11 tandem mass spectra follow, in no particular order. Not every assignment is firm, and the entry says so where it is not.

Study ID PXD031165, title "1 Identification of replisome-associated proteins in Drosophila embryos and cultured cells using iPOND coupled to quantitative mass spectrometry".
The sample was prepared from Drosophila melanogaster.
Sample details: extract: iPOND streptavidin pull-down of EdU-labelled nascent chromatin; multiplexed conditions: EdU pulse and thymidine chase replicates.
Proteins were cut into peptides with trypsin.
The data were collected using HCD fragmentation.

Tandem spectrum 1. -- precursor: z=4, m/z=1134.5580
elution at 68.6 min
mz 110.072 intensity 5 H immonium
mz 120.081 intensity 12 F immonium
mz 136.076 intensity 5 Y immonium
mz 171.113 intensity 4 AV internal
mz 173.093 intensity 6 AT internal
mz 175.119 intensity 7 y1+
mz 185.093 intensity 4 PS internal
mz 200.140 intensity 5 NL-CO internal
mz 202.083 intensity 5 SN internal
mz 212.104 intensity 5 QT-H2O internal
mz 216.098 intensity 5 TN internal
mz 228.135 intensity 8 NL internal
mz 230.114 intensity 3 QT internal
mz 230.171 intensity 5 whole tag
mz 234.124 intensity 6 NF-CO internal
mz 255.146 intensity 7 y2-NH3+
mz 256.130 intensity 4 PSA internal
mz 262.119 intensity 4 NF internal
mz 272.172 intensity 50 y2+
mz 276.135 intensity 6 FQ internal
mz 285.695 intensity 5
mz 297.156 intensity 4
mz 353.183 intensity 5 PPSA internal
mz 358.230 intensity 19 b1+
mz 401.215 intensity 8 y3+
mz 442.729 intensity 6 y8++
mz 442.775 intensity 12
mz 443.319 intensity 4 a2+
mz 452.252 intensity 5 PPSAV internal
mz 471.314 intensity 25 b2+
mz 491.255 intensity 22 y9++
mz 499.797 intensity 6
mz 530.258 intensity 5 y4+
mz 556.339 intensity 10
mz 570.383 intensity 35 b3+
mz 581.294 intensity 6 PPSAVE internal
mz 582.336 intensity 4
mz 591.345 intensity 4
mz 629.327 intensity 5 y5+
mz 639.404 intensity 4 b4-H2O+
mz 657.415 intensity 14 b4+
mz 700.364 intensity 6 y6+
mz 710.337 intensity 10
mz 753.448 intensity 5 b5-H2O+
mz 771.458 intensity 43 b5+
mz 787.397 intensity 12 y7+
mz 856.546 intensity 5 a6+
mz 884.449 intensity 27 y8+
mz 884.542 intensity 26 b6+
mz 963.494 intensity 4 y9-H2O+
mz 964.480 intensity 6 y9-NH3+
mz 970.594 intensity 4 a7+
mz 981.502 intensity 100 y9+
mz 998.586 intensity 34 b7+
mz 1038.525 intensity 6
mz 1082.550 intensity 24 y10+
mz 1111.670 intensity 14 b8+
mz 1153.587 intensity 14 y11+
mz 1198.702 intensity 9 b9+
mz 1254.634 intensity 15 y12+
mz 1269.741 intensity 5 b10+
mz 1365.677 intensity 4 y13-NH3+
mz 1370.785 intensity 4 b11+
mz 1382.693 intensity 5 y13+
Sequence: (+229.16)-QIVSNLNLSATNSYN(+0.98)DQLM(+15.99)HSSQVNFQTATPPSAVEEPR as its M+1 isotope
Posterior probability: 0.20
Runners-up: (+229.16)-QIVSNLNLSATNSYNDQLM(+15.99)HSSQVNFQTATPPSAVEEPR as its M+2 isotope, 0.20; (+229.16)-QIVSNLNLSATN(+0.98)SYNDQLM(+15.99)HSSQVNFQTATPPSAVEEPR as its M+1 isotope, 0.15; (+229.16)-QIVSNLNLSATNSYNDQLM(+15.99)HSSQVN(+0.98)FQTATPPSAVEEPR as its M+1 isotope, 0.15
Deamidation and a 13C precursor both add about 1 Da.

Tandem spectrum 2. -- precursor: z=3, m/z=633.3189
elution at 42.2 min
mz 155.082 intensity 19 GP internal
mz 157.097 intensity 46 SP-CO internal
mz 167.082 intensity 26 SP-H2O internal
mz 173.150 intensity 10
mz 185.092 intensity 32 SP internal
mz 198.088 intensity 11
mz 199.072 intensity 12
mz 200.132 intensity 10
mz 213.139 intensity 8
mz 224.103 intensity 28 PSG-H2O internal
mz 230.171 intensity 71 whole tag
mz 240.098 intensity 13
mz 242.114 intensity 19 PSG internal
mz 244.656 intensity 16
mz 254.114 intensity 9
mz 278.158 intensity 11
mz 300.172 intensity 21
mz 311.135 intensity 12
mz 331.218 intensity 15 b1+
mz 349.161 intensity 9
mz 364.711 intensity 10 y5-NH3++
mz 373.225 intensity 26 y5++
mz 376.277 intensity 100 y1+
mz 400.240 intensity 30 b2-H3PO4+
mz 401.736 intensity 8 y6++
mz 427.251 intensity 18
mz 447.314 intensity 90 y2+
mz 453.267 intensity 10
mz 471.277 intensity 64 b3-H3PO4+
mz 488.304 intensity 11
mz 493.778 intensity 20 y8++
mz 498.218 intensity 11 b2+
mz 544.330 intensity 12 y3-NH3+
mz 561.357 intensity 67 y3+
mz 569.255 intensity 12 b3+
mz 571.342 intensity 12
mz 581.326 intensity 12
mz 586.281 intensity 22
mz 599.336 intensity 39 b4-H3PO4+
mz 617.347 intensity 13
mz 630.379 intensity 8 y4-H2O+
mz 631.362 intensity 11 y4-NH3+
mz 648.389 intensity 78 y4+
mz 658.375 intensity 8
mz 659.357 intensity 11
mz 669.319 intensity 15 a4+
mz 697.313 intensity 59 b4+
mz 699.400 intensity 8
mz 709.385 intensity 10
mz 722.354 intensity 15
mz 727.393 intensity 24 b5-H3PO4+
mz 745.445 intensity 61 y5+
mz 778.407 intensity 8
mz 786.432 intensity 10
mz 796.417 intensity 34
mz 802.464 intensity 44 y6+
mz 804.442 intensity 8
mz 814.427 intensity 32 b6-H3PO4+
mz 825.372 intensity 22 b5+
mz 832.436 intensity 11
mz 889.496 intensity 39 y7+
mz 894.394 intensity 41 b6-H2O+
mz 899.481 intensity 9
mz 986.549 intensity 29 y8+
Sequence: (+229.16)-TS(+79.97)AQQSPSGPSNAK(+229.16)
Posterior probability: 0.98
Modifications: a TMT 6/10/11-plex tag on the N-terminus, phosphorylation on S2 and a TMT 6/10/11-plex tag on K14
Formula: C70[13C]8H131N20[15N]2O30P
Monoisotopic mass: 1896.9348 Da
Error: +0.0 ppm
Residues whose order the peaks leave open: none

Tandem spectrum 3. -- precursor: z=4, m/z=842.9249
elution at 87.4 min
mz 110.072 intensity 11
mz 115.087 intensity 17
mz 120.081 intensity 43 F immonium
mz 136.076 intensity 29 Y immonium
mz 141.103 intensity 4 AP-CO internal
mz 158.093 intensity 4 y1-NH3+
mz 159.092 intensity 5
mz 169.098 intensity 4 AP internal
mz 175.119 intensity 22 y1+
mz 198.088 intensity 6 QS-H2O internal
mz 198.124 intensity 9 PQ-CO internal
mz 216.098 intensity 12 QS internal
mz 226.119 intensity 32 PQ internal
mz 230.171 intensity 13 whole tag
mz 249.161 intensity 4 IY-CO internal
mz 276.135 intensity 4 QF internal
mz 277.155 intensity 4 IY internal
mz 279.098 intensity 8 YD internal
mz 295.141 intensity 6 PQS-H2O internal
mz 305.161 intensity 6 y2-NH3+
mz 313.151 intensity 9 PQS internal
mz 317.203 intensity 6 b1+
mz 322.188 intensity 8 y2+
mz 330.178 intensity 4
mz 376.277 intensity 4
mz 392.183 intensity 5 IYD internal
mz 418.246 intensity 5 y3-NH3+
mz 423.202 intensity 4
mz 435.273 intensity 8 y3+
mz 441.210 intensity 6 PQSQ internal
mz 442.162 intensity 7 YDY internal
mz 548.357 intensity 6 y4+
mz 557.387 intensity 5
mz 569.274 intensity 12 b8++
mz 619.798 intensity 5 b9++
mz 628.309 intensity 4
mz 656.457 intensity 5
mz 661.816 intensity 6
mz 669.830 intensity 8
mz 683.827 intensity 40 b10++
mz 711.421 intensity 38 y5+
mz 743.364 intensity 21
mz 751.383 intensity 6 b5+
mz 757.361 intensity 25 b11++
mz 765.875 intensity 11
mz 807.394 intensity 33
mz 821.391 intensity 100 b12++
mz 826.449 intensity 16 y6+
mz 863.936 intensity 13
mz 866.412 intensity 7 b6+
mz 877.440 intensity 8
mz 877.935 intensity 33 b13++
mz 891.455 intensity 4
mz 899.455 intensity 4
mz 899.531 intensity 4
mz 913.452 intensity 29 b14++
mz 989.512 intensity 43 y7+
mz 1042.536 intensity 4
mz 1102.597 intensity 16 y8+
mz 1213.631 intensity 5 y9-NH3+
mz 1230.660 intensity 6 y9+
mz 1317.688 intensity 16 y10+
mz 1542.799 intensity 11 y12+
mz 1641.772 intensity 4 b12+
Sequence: (+229.16)-SFGTEDRDTQFQIAPQSQIYDYILFR as its M+1 isotope
Posterior probability: 0.99
Modifications: a TMT 6/10/11-plex tag on the N-terminus
Formula: C150[13C]4H228N37[15N]O47
Monoisotopic mass: 3366.6724 Da
Residues whose order the peaks leave open: F2-E5, R7-D8, P15-Q16

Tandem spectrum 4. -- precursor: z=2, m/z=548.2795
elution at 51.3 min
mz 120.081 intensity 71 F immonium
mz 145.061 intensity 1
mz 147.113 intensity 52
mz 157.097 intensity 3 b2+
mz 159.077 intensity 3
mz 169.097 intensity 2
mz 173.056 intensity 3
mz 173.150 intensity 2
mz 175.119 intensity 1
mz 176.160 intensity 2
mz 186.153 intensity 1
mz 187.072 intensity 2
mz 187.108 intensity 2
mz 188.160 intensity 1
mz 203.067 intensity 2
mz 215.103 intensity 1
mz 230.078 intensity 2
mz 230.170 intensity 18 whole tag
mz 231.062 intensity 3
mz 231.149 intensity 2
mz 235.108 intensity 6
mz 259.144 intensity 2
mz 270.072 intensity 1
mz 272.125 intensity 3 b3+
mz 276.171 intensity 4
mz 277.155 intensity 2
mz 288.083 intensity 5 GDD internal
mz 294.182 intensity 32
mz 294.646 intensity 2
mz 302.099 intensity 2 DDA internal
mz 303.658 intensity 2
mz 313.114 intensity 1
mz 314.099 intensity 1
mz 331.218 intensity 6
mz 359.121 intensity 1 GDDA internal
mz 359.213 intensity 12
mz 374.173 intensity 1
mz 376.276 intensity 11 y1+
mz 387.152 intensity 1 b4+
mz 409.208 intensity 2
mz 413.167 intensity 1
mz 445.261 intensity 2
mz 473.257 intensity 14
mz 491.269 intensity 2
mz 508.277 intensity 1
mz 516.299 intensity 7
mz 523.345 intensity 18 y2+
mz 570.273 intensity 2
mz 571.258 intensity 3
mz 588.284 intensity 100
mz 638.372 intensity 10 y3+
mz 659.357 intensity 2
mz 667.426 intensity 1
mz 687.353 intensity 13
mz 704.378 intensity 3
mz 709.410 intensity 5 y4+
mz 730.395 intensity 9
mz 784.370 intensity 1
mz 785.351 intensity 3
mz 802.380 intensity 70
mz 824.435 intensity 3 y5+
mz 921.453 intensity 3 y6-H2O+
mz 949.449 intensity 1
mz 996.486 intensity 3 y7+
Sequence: VGDDADFK(+229.16)
Posterior probability: 0.95
Modifications: a TMT 6/10/11-plex tag on K8
Formula: C45[13C]4H75N10[15N]O17
Monoisotopic mass: 1094.5447 Da
Error: -0.2 ppm
Residues whose order the peaks leave open: none

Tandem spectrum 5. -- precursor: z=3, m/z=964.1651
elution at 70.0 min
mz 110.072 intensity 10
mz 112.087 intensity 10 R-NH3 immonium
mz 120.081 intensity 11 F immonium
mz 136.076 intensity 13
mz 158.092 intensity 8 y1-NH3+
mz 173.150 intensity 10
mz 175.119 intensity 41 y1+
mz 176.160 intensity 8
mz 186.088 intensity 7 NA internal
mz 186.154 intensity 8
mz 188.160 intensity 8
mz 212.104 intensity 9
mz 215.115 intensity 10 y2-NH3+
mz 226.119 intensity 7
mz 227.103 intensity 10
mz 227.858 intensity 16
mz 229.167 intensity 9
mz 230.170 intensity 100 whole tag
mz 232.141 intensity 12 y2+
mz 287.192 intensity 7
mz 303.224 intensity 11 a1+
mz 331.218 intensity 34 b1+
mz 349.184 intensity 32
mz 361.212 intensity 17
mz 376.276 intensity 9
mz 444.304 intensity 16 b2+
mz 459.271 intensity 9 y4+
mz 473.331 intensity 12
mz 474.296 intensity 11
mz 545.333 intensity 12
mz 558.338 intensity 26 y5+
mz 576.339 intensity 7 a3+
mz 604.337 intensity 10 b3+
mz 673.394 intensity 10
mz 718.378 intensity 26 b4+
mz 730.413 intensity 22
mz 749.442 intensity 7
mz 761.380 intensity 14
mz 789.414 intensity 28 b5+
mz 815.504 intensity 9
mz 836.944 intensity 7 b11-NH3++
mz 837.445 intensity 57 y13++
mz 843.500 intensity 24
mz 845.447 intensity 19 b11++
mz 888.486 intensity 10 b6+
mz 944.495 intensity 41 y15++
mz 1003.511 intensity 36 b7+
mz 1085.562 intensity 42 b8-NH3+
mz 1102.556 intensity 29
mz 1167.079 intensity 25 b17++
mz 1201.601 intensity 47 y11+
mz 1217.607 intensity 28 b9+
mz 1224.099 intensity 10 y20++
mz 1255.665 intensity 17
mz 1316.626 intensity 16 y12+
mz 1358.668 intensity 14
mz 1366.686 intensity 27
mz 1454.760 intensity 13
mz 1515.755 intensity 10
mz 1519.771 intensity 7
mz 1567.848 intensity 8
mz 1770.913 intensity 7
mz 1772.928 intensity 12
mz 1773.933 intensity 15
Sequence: (+229.16)-TIC(+57.02)NAVDVDK(+229.16)DVD(-18.01)GFNEVNIGR
Posterior probability: 0.80

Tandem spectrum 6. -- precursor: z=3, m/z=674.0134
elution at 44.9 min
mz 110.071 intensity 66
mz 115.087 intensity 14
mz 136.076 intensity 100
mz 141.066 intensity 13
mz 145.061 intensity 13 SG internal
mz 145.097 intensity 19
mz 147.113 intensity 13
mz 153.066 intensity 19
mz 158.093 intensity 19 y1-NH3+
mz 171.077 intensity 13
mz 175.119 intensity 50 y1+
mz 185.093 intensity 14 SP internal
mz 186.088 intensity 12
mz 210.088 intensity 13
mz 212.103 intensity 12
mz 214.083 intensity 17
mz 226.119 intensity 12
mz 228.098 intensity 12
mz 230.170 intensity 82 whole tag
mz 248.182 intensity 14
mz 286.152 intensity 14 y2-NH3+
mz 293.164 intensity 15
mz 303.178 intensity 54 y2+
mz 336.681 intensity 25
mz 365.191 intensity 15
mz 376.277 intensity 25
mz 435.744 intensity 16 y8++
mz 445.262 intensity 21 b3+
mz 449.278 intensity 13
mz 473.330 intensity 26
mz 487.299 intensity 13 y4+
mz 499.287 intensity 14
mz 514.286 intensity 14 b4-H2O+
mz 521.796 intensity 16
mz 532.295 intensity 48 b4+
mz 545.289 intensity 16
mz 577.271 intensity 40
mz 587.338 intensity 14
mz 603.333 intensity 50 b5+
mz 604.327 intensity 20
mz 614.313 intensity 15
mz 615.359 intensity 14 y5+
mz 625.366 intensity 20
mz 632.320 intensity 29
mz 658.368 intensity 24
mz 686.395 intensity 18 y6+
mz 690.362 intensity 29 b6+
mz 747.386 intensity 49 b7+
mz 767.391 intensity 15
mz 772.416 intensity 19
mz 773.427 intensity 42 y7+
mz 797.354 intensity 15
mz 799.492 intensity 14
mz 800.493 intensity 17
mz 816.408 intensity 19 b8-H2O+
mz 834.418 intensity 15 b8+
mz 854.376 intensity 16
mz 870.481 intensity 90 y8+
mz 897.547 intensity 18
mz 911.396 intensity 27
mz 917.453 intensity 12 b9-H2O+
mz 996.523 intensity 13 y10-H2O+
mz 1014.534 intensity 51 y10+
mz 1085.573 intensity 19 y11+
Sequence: (+229.16)-SGASASGSTAGSPSAQALQR
Posterior probability: 0.99
Modifications: a TMT 6/10/11-plex tag on the N-terminus
Formula: C78[13C]4H139N26[15N]O32
Monoisotopic mass: 2019.0184 Da
Error: -0.0 ppm
Specificity: one end was not made by the enzyme
Residues whose order the peaks leave open: S1-A3, G11-S12, A17-L18

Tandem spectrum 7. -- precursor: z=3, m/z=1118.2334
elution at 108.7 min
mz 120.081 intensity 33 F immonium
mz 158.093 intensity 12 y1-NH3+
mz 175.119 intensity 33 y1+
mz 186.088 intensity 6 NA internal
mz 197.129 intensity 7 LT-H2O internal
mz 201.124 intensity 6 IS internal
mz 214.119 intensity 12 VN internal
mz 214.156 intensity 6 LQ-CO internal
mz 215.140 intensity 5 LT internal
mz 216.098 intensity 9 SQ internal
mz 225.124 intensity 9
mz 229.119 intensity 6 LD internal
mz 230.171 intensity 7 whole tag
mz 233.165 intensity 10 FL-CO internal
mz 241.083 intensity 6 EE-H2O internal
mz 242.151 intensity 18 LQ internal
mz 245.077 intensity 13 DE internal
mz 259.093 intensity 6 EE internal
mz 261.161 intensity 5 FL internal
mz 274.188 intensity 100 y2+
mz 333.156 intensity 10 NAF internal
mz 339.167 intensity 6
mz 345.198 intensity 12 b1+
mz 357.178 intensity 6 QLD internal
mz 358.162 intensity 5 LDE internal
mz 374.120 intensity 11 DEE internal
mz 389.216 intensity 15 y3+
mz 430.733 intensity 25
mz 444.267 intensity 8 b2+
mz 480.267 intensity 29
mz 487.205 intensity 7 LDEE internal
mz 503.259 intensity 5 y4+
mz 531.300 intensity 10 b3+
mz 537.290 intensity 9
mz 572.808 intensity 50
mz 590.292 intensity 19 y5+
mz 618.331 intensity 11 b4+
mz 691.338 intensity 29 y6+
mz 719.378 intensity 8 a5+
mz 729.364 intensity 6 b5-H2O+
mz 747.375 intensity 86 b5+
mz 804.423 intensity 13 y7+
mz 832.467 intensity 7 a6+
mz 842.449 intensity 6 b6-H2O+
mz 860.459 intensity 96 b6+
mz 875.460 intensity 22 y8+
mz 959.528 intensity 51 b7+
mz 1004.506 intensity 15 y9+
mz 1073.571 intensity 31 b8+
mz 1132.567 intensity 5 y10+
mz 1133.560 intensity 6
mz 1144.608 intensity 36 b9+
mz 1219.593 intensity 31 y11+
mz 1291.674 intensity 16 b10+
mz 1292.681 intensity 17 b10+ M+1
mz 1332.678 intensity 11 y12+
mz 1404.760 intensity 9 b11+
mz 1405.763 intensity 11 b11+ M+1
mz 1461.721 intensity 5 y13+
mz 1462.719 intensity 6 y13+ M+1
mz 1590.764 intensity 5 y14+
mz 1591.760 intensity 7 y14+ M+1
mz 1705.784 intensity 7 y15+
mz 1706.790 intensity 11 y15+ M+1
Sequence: (+229.16)-DVSSELVNAFLQLDEEISQEALTSNDVR as its M+2 isotope
Posterior probability: 0.99
Modifications: a TMT 6/10/11-plex tag on the N-terminus
Formula: C140[13C]4H233N36[15N]O54
Monoisotopic mass: 3349.6728 Da
Residues whose order the peaks leave open: Q12-L13

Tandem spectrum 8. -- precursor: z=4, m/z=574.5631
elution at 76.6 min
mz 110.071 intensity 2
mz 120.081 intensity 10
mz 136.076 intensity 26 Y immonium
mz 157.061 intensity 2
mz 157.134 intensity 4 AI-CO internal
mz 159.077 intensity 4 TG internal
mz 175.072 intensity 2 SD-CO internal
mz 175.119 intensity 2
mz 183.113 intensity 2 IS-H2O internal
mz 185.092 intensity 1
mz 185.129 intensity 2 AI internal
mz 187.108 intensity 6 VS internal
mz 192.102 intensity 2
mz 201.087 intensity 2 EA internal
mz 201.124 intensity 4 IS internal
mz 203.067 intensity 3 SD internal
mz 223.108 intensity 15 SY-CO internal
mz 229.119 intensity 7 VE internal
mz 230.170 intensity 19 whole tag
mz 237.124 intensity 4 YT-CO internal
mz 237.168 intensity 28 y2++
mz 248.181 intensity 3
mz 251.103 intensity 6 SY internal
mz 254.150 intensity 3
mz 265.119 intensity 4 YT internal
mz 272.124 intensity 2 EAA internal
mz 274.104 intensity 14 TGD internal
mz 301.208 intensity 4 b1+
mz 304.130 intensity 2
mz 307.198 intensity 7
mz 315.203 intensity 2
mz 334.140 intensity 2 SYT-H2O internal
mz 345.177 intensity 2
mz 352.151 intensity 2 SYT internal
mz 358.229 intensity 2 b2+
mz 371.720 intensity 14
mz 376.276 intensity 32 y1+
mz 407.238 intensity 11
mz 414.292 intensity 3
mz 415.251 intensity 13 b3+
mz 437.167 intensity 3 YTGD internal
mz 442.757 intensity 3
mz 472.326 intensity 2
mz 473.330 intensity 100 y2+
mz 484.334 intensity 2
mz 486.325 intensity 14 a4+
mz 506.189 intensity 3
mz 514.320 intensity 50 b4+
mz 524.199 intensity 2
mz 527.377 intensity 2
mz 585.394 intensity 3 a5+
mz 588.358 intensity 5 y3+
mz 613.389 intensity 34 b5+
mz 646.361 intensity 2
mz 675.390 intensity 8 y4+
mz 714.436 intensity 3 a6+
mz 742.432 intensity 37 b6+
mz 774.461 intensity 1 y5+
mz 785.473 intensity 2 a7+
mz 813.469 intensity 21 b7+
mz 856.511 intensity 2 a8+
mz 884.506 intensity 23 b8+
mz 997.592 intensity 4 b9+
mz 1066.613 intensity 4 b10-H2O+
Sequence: (+229.16)-AGGVVEAAISYTGDVSDPK(+229.16) as its M+1 isotope
Posterior probability: 0.99
Modifications: a TMT 6/10/11-plex tag on the N-terminus and a TMT 6/10/11-plex tag on K19
Formula: C95[13C]8H166N22[15N]2O34
Monoisotopic mass: 2293.2207 Da
Residues whose order the peaks leave open: S10-D14

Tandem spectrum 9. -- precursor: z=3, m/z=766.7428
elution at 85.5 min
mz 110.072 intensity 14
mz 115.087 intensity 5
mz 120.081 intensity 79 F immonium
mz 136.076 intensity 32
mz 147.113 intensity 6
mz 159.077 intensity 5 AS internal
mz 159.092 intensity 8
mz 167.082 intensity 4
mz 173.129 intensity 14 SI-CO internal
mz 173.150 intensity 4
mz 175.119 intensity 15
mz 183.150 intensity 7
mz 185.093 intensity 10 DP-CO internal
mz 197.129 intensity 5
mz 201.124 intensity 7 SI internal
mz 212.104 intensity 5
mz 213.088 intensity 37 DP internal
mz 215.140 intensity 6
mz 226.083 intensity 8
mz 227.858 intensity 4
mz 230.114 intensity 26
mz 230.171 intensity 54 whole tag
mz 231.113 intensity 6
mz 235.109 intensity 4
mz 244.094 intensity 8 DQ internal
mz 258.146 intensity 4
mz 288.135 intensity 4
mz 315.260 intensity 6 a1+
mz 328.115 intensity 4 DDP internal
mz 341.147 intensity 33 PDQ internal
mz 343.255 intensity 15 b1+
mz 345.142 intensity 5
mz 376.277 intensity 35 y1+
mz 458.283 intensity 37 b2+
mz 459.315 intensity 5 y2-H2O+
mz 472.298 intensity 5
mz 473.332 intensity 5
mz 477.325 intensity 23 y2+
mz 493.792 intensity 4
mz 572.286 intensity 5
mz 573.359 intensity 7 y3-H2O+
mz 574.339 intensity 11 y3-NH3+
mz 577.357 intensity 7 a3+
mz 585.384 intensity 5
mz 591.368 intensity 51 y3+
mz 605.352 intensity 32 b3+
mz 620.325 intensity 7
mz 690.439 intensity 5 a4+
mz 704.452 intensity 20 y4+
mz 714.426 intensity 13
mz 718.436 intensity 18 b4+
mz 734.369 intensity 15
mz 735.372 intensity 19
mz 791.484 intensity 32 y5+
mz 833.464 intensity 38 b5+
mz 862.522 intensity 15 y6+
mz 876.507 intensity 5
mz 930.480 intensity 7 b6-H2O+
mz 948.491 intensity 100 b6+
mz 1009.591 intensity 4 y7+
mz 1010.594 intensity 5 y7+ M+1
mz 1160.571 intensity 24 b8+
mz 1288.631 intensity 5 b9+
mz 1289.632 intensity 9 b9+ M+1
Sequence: (+229.16)-LDFLDDPDQFASINTK(+229.16) as its M+1 isotope
Posterior probability: 0.99
Modifications: a TMT 6/10/11-plex tag on the N-terminus and a TMT 6/10/11-plex tag on K16
Formula: C98[13C]8H163N21[15N]2O33
Monoisotopic mass: 2296.1993 Da
Residues whose order the peaks leave open: P7-D8

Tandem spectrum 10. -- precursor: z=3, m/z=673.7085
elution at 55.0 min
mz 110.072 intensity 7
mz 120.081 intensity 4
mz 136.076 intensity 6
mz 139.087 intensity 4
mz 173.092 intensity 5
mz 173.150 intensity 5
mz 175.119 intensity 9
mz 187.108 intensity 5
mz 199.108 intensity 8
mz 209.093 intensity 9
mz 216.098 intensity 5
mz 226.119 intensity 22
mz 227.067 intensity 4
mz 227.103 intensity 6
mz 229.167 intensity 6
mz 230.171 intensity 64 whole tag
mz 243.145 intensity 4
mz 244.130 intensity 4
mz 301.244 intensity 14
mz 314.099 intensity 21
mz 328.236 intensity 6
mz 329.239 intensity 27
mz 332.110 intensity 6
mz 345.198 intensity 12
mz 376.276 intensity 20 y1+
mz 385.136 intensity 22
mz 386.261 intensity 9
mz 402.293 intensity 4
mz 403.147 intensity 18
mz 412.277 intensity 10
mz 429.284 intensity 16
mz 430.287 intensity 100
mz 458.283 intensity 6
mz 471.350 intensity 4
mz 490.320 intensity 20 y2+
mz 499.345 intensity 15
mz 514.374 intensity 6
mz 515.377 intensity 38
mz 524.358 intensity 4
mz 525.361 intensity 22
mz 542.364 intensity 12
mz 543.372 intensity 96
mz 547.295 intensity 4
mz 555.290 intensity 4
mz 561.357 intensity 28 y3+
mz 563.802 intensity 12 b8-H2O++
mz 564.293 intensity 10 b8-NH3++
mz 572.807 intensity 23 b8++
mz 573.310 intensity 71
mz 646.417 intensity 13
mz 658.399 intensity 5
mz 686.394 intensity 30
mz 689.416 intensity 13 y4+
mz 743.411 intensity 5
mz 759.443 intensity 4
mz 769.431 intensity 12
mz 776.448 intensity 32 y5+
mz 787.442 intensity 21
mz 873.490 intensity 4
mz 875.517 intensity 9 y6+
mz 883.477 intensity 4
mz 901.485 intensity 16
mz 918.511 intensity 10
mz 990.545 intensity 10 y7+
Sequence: DLDLTNK(+229.16)DVSQANK(+229.16)
Posterior probability: 0.99
Modifications: a TMT 6/10/11-plex tag on K7 and a TMT 6/10/11-plex tag on K14
Formula: C80[13C]8H149N21[15N]2O30
Monoisotopic mass: 2018.1050 Da
Error: -0.6 ppm
Residues whose order the peaks leave open: D1-K7

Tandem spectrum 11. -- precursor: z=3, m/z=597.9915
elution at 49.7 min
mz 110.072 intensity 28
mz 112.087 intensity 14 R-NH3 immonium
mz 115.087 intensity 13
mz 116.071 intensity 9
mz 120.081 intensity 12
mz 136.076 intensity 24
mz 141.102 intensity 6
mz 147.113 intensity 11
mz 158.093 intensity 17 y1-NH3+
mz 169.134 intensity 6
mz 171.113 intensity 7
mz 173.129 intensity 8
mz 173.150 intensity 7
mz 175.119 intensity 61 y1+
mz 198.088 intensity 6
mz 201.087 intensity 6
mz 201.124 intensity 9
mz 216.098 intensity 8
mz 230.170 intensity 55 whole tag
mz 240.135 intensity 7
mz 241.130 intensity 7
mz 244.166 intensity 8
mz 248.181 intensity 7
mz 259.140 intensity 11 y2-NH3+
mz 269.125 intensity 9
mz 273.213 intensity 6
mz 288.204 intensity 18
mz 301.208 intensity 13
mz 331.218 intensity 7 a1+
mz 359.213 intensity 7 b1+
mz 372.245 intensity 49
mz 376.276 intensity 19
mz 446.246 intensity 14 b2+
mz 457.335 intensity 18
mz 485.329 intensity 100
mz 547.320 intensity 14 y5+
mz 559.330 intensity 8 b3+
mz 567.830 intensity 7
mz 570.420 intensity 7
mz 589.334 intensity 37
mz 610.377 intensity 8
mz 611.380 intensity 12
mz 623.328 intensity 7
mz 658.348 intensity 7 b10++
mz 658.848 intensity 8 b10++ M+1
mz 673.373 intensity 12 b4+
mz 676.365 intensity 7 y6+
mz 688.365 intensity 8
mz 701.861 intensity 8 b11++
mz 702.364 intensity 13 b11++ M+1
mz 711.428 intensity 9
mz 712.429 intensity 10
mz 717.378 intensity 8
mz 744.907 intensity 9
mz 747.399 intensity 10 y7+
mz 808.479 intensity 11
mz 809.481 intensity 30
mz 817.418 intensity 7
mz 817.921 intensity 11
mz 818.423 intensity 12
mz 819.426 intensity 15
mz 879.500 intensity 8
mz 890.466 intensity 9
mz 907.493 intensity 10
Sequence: (+229.16)-ESLNTNRAEASLTR as its M+1 isotope
Posterior probability: 0.99
Modifications: a TMT 6/10/11-plex tag on the N-terminus
Formula: C70[13C]4H128N23[15N]O27
Monoisotopic mass: 1789.9485 Da
Residues whose order the peaks leave open: T5-R7, L12-T13